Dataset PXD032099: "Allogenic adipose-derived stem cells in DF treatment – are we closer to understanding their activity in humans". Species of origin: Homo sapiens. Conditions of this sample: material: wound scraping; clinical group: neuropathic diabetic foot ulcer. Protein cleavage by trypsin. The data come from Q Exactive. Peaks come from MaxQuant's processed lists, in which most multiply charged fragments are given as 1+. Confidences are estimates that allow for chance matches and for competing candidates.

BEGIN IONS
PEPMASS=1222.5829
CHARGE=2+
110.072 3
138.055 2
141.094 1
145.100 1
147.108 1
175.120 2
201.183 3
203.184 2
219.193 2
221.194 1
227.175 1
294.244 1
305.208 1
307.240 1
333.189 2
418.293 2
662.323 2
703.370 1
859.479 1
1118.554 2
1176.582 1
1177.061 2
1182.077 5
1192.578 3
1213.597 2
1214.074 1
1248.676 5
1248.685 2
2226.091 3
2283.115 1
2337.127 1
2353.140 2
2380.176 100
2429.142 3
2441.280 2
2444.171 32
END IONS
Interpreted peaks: y1 = 175.120, y3 = 333.189, y7 = 703.370, y8 = 859.479, y11 = 1248.676, y20 = 2226.091, y10-NH3 = 1118.554, precursor-H2O++ = 1213.597, precursor-NH3++ = 1214.074, precursor = 2444.171
Plausible peptides:
  AM(ox)GIMNSFVNDIFERIAGEASR - weak
  AMGIM(ox)NSFVNDIFERIAGEASR - weak
Observed mass: 2443.151 Da